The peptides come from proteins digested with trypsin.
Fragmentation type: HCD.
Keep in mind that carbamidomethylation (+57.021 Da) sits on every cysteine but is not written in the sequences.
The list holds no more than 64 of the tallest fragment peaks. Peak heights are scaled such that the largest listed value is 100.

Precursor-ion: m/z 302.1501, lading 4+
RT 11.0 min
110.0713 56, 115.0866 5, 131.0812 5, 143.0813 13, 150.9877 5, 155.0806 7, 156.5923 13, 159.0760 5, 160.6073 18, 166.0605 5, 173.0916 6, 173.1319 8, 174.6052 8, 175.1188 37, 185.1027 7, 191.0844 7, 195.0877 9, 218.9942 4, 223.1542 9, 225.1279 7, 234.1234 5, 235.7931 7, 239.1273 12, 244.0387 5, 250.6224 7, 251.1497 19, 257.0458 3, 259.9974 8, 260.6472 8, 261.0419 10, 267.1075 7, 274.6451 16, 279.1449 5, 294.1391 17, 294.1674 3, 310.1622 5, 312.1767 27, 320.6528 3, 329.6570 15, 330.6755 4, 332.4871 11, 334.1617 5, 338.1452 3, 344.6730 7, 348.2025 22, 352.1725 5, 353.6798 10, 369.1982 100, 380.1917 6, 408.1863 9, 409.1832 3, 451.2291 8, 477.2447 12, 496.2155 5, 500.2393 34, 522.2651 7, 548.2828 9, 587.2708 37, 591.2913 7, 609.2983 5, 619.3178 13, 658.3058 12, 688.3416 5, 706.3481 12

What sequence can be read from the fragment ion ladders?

Precursor (4+) at m/z 302.1501: neutral mass 1204.571 Da.

y ladder, starting at 19.018 for water plus a proton, read from the C-terminus:
y1 175.1188: +156.1010 = R
y2 312.1767: +137.0579 = H
y3 369.1982: +57.0215 = G
y4 500.2393: +131.0411 = M
y5 587.2708: +87.0315 = S
y6 658.3058: +71.0350 = A
Step from the final y ion to the whole peptide (MH+): 547.27 = a gap that this step does not resolve

b ladder, starting at 1.007 for a proton, read from the N-terminus:
b ion 348.2025: +347.1952 = a gap that this step does not resolve
b ion 477.2447: +129.0422 = E
b ion 548.2828: +71.0381 = A
b ion 619.3178: +71.0350 = A
b ion 706.3481: +87.0303 = S

These singly charged ions give only part of the sequence: [347.1952 Da]EAASMGHR.

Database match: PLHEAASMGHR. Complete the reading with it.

347.1952 = PLH (calculated 347.196)
Its calculated mass is 1204.577 Da, and the precursor gives 1204.571.

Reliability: 99%
Assignments:
m/z 110.0713: immonium H
m/z 115.0866: internal AA-CO
m/z 131.0812: internal AS-CO
m/z 143.0813: internal AA
m/z 156.5923: y2++
m/z 159.0760: internal AS
m/z 174.6052: b3++
m/z 175.1188: y1
m/z 185.1027: y3++
m/z 195.0877: internal GH
m/z 223.1542: internal LH-CO
m/z 239.1273: b4++
m/z 250.6224: y4++
m/z 251.1497: internal LH
m/z 267.1075: internal HE
m/z 274.6451: b5++
m/z 294.1391: y5++
m/z 294.1674: y2-H2O
m/z 310.1622: b6++
m/z 312.1767: y2
m/z 320.6528: y6-H2O++
m/z 329.6570: y6++
m/z 332.4871: y9+++
m/z 338.1452: internal HEA
m/z 344.6730: b7-H2O++
m/z 348.2025: b3
m/z 352.1725: y3-NH3
m/z 353.6798: b7++
m/z 369.1982: y3
m/z 380.1917: internal LHE
m/z 409.1832: internal HEAA
m/z 451.2291: internal LHEA
m/z 477.2447: b4
m/z 500.2393: y4
m/z 548.2828: b5
m/z 587.2708: y5
m/z 619.3178: b6
m/z 658.3058: y6
m/z 688.3416: b7-H2O
m/z 706.3481: b7